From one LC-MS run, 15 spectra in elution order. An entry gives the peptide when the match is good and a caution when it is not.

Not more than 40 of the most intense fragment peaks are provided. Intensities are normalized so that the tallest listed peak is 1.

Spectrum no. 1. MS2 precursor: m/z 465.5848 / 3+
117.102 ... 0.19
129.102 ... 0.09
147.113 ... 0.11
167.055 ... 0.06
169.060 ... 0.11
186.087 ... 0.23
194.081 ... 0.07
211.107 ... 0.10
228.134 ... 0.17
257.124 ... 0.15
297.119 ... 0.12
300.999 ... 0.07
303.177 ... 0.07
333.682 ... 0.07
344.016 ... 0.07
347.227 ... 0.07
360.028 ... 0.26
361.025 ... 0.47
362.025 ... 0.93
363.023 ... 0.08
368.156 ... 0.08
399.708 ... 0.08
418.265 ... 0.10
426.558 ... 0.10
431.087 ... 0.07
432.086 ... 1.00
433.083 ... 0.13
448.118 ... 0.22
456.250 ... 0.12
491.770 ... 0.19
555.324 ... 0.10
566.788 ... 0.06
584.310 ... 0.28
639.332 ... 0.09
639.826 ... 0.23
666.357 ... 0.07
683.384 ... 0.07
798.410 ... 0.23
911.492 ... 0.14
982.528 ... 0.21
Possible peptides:
1. VQGQALDQHAK[+72.0211]K | 90%
Matched peaks:
ion	m/z
y(10)++	584.310
y(6)+	798.410
y(11)-NH3++	639.826
y(8)+	982.528
y(8)++	491.770
b(2)+	228.134
int GQA	257.124
y(7)+	911.492
y(7)++	456.250
y(1)+	147.113
y(3)+	418.265
y(4)+	555.324
b(2)-NH3+	211.107
y(1)-H2O+	129.102
y(11)-H2O++	639.332
y(6)++	399.708
y(5)+	683.384
y(5)-NH3++	333.682
y(2)+	347.227
y(5)-NH3+	666.357

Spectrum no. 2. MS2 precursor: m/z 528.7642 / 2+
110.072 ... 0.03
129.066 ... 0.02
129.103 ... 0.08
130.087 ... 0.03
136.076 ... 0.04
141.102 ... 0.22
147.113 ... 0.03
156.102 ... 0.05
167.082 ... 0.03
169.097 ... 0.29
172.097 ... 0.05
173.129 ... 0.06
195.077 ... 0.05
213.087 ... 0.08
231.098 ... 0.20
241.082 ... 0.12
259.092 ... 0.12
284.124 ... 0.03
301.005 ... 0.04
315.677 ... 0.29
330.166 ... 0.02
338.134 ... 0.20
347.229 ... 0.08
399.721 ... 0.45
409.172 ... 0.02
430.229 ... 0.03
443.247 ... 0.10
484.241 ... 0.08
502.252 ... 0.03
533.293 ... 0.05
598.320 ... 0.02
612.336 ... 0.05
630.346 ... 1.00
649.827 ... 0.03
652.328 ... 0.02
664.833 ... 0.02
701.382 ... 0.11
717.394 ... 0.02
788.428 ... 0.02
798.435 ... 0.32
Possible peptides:
1. EEPAPGEK[+72.0211]K | 90%
Matched peaks:
ion	m/z
y(5)+	630.346
y(7)++	399.721
y(7)+	798.435
int PA	169.097
y(5)++	315.677
int PA-CO	141.102
a(2)+	231.098
b(3)-H2O+	338.134
b(2)+	259.092
b(2)-H2O+	241.082
y(6)+	701.382
int PGEK[+72.0211]	484.241
y(2)+	347.229
y(1)-H2O+	129.103
y(4)+	533.293
y(5)-H2O+	612.336
y(1)-NH3+	130.087
y(1)+	147.113
int PGE	284.124
int EK[+72.0211]	330.166
b(4)-H2O+	409.172
int PAPGEK[+72.0211]	652.328

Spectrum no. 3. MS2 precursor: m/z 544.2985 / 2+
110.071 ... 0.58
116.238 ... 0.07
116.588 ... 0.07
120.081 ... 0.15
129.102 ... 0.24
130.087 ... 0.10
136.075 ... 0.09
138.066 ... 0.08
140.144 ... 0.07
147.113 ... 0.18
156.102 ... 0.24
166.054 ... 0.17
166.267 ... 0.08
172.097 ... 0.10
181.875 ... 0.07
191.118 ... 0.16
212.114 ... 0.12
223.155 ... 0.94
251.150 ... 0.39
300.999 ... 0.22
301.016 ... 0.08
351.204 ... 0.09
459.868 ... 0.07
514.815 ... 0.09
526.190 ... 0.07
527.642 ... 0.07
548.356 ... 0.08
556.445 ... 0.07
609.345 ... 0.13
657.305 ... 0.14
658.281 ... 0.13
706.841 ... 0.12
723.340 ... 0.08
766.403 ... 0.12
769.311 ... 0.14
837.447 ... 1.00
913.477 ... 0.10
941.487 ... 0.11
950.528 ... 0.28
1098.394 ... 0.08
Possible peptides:
1. HIASK[+72.0211]QGFK | 90%
Matched peaks:
ion	m/z
y(7)+	837.447
a(2)+	223.155
imm. H	110.071
b(2)+	251.150
y(8)+	950.528
y(1)-H2O+	129.102
y(1)+	147.113
imm. F	120.081
b(5)+	609.345
y(6)+	766.403
b(8)+	941.487
y(1)-NH3+	130.087
y(3)+	351.204

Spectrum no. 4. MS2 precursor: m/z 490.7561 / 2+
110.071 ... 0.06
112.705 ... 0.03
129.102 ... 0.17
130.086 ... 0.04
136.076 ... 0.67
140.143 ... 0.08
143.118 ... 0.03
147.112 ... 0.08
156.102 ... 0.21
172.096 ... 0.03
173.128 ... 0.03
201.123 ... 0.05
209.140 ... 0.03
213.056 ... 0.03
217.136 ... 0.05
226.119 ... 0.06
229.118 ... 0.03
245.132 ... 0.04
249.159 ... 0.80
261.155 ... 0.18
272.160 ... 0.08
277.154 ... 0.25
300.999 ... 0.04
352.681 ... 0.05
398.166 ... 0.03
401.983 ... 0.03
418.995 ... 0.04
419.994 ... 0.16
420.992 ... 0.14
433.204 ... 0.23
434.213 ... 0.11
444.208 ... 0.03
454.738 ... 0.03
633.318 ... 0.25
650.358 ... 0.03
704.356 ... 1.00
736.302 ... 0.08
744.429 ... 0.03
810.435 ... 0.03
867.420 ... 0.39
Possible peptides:
1. LYAK[+72.0211]GDNK | 90%
Matched peaks:
ion	m/z
y(6)+	704.356
a(2)+	249.159
imm. Y	136.076
y(7)+	867.420
y(5)+	633.318
b(2)+	277.154
y(4)+	433.204
y(2)+	261.155
y(1)-H2O+	129.102
y(7)++	434.213
int AK[+72.0211]	272.160
y(1)+	147.112
y(6)++	352.681
y(1)-NH3+	130.086
int AK[+72.0211]GD	444.208

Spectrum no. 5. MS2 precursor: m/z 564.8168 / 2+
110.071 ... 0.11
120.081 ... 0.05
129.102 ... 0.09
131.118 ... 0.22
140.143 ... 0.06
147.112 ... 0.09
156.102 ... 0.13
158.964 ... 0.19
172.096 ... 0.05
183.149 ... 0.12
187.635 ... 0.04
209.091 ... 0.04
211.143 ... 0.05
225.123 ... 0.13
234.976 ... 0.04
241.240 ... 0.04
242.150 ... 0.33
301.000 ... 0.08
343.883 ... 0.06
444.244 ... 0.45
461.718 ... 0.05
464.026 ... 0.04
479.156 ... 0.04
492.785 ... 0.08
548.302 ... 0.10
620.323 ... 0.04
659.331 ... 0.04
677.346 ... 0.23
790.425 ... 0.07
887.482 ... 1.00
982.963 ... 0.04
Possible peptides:
1. LQPIESNK[+72.0211]K | 85%
Matched peaks:
ion	m/z
y(7)+	887.482
y(7)++	444.244
b(2)+	242.150
y(5)+	677.346
b(2)-NH3+	225.123
int PI-CO	183.149
y(4)+	548.302
y(1)-H2O+	129.102
y(1)+	147.112
y(6)+	790.425
int PI	211.143
y(5)-H2O+	659.331

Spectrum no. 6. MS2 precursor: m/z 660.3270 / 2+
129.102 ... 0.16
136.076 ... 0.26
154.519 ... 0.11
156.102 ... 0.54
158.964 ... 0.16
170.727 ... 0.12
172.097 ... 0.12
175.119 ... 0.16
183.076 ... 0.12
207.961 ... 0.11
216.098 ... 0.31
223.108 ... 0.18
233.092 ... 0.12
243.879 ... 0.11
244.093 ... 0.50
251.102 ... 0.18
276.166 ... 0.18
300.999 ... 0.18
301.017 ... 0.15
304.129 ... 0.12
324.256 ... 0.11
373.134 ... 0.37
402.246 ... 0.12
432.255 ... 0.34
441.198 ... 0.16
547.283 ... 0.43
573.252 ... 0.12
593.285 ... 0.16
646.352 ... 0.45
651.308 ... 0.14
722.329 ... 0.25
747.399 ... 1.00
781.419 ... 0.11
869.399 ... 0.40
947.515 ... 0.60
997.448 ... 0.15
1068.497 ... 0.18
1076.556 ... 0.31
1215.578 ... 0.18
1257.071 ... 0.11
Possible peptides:
1. NEEK[+72.0211]TVDGVTR | 90%
Matched peaks:
ion	m/z
y(7)+	747.399
y(8)+	947.515
b(2)+	244.093
y(6)+	646.352
y(5)+	547.283
b(3)+	373.134
y(4)+	432.255
y(9)+	1076.556
a(2)+	216.098
y(2)+	276.166
y(1)+	175.119
b(4)+	573.252

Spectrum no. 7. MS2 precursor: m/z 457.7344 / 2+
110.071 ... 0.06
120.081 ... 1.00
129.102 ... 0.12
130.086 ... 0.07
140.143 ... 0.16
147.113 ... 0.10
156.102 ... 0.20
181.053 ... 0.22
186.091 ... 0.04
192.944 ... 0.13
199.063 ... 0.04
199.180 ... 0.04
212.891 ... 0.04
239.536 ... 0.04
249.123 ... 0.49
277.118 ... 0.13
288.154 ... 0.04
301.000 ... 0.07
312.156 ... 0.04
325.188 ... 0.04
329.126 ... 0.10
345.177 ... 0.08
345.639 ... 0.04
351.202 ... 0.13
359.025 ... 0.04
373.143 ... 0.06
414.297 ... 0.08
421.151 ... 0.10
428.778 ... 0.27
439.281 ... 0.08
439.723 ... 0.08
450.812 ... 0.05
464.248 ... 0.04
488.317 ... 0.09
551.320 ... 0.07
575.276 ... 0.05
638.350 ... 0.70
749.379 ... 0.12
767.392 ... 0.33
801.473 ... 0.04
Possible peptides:
1. FESK[+72.0211]GFK | 90%
Matched peaks:
ion	m/z
imm. F	120.081
y(5)+	638.350
a(2)+	249.123
y(6)+	767.392
y(3)+	351.202
b(2)+	277.118
y(6)-H2O+	749.379
y(1)-H2O+	129.102
y(1)+	147.113
int SK[+72.0211]G	345.177
y(1)-NH3+	130.086
y(4)+	551.320
int SK[+72.0211]	288.154

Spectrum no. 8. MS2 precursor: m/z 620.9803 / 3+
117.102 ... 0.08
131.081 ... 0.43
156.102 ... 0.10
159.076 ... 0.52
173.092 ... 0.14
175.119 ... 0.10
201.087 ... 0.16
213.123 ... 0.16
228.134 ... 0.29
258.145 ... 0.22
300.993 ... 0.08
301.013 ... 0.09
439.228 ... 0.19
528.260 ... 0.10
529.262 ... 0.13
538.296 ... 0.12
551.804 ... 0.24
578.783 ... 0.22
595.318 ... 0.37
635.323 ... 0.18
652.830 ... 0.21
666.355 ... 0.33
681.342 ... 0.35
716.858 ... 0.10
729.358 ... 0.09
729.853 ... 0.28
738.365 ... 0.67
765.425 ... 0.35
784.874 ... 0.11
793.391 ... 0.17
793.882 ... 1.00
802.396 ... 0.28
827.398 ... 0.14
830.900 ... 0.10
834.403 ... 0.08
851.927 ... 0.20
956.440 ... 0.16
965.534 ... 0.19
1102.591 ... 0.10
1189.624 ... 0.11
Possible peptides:
1. SAVQNGDSHK[+72.0211]VQVYTR | 90%
Matched peaks:
ion	m/z
y(13)-NH3++	793.882
y(12)++	738.365
b(2)+	159.076
a(2)+	131.081
y(9)++	595.318
y(6)+	765.425
y(11)++	681.342
y(5)+	666.355
int VQ	228.134
y(13)++	802.396
y(12)-NH3++	729.853
y(8)++	551.804
b(3)+	258.145
y(10)++	652.830
y(14)++	851.927
y(7)+	965.534
y(3)+	439.228
b(14)++	793.391
y(4)+	538.296
b(14)-NH3++	784.874
y(9)+	1189.624
y(1)+	175.119
y(8)+	1102.591
y(12)-H2O++	729.358

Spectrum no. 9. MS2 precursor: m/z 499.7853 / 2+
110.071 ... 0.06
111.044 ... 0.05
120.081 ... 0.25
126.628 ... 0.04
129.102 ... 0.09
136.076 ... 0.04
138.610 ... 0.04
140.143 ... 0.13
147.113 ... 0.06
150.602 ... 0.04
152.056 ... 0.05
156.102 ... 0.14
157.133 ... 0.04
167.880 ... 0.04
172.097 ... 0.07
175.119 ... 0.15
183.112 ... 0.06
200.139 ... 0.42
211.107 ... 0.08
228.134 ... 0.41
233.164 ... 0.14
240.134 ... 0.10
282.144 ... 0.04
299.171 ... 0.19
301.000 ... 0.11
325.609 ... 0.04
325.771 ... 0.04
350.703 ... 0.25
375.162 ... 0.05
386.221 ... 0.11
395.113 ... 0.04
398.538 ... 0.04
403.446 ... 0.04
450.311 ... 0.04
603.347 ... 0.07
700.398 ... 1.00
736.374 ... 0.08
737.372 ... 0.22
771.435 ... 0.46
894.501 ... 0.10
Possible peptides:
1. NLAPK[+72.0211]IDR | 75%
Matched peaks:
ion	m/z
y(5)+	700.398
y(6)+	771.435
a(2)+	200.139
b(2)+	228.134
y(5)++	350.703
b(3)+	299.171
y(1)+	175.119
y(6)++	386.221
b(2)-NH3+	211.107
y(4)+	603.347
b(3)-NH3+	282.144

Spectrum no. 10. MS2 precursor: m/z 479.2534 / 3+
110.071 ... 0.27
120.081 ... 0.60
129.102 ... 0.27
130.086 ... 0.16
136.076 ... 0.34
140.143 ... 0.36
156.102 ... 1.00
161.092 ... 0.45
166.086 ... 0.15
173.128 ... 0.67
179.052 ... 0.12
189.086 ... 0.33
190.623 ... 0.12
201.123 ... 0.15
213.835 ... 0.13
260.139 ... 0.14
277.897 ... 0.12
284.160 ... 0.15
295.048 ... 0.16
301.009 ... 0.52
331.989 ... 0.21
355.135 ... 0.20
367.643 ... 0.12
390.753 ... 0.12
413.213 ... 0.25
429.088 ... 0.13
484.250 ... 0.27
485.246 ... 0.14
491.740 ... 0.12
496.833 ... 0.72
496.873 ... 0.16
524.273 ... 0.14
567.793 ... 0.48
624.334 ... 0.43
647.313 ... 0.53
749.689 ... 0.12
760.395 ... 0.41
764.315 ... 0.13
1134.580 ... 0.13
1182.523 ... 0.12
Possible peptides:
1. TSLSSK[+72.0211]LYAHEK | 90%
Matched peaks:
ion	m/z
y(5)+	647.313
y(9)++	567.793
a(2)+	161.092
y(10)++	624.334
y(6)+	760.395
imm. Y	136.076
b(2)+	189.086
y(4)+	484.250
y(1)-H2O+	129.102
imm. H	110.071
y(3)+	413.213
y(1)-NH3+	130.086
b(3)-H2O+	284.160
y(8)++	524.273
int LYAH	485.246
y(9)+	1134.580

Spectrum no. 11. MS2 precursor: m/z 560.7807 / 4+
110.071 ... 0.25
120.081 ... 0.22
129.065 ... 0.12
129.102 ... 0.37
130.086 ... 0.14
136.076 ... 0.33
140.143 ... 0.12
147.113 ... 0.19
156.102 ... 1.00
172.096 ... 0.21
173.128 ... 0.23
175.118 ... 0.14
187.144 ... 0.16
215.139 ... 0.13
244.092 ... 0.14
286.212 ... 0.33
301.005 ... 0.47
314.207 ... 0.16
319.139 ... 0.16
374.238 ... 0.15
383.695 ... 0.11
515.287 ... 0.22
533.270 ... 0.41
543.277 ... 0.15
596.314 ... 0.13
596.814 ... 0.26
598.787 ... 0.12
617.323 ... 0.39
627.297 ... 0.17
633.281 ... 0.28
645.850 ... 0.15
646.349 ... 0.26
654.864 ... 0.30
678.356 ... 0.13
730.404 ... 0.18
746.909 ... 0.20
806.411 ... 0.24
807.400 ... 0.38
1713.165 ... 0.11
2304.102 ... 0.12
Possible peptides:
1. K[+72.0211]KHNDAVAEMGEQIDQLNK | 35%
2. KK[+72.0211]HNDAVAEMGEQIDQLNK | 5%
The peaks do not settle the modification site.
Matched peaks (best match):
ion	m/z
b(9)++	533.270
y(5)+	617.323
y(1)-H2O+	129.102
imm. H	110.071
a(1)+	173.128
y(1)+	147.113
y(6)+	730.404
b(11)++	627.297
y(3)+	374.238
y(1)-NH3+	130.086
b(10)++	598.787
b(6)++	383.695

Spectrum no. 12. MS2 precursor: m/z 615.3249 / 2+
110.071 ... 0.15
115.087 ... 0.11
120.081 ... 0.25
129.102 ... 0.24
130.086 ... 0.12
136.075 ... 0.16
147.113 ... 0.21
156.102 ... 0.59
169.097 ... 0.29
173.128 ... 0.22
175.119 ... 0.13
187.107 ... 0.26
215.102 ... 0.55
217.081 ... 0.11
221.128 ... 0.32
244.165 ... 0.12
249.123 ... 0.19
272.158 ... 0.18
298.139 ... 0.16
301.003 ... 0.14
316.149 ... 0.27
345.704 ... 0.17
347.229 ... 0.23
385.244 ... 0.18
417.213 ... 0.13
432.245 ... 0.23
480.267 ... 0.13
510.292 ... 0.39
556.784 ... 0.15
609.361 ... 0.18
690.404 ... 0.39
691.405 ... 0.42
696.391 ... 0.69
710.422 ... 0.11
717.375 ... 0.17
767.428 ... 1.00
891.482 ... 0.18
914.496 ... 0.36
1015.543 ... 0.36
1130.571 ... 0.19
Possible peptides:
1. VDTFASVYK[+72.0211]K | 90%
Matched peaks:
ion	m/z
y(6)+	767.428
y(5)+	696.391
b(2)+	215.102
y(3)+	510.292
y(7)+	914.496
y(8)+	1015.543
int TF-CO	221.128
b(3)+	316.149
a(2)+	187.107
imm. F	120.081
y(1)-H2O+	129.102
y(2)+	347.229
y(1)+	147.113
int TF	249.123
y(9)+	1130.571
y(4)+	609.361
b(3)-H2O+	298.139
imm. Y	136.075
y(9)-H2O++	556.784
y(1)-NH3+	130.086
int DT	217.081

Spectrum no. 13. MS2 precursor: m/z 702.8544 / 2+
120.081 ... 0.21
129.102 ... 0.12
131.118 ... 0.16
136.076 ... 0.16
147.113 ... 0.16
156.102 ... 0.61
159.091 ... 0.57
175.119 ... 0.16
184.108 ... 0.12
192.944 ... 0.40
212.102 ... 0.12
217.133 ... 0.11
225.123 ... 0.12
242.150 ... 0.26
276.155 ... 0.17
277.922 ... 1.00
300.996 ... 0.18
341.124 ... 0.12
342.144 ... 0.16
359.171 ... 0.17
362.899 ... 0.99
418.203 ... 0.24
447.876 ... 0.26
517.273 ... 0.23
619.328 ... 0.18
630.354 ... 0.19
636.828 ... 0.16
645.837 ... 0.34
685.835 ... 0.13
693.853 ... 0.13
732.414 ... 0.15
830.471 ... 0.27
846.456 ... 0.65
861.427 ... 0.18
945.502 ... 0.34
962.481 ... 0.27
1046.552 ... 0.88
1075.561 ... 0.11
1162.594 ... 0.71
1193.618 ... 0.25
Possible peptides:
1. GDWK[+72.0211]NLTLEEK | 75%
Matched peaks:
ion	m/z
y(7)+	846.456
imm. W	159.091
y(5)+	619.328
y(2)+	276.155
y(1)+	147.113
y(6)+	732.414
p-H2O++	693.853
y(1)-H2O+	129.102
b(3)-H2O+	341.124

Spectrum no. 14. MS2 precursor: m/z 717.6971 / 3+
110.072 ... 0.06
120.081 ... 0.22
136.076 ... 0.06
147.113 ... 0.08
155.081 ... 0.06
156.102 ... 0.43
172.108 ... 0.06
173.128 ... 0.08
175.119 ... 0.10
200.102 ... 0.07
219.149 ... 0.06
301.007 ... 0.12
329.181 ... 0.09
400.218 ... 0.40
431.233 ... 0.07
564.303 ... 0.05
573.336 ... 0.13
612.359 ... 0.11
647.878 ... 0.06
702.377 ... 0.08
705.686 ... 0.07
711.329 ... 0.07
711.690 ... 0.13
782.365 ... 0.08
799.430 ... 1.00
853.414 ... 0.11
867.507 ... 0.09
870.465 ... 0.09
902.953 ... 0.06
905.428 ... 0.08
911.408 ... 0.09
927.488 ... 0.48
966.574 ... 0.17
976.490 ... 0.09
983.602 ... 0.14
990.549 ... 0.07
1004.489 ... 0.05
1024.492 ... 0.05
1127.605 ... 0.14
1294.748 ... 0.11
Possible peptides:
1. QLTEQEGM[+15.9949]SQQTVSRTRR | 25%
Matched peaks:
ion	m/z
p-H2O+++	711.690
y(1)+	175.119
b(6)-H2O+	711.329

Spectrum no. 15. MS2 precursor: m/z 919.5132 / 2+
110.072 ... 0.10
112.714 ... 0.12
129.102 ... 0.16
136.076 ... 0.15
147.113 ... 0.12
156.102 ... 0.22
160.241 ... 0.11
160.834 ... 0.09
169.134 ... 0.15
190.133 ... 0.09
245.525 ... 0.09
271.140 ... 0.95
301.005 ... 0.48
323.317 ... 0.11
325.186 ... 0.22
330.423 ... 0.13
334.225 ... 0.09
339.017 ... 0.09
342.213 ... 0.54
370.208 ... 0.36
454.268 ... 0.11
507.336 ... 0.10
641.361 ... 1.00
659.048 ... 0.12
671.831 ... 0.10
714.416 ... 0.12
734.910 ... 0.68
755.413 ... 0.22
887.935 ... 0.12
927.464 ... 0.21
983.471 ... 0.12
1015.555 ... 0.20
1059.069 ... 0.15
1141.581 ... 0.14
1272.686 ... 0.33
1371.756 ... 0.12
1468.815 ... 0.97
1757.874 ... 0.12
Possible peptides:
1. VGNVPVGK[+72.0211]FINPPSNVK | 90%
Matched peaks:
ion	m/z
y(6)+	641.361
y(13)+	1468.815
b(3)+	271.140
y(13)++	734.910
y(3)-H2O+	342.213
b(4)+	370.208
y(11)+	1272.686
int INP	325.186
y(9)+	1015.555
a(2)+	129.102
int PVGK[+72.0211]FI	714.416
y(12)+	1371.756
y(1)+	147.113
int PVGK[+72.0211]	454.268

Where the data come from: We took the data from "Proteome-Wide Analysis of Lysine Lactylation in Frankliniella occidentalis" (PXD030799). Organism: Frankliniella sp. BIOUG14947-G11. Survey of lysine lactylation across the proteome of the western flower thrips, a vector of plant viruses. Whole thrips proteins were digested and lactylated peptides were enriched with an anti-lactyllysine antibody; there are no experimental groups. The sample: material: whole insect; extract: anti-lactyllysine immunoaffinity enrichment. The proteins had been digested by trypsin. Peptides were fragmented with HCD and the spectra were recorded on Q Exactive HF.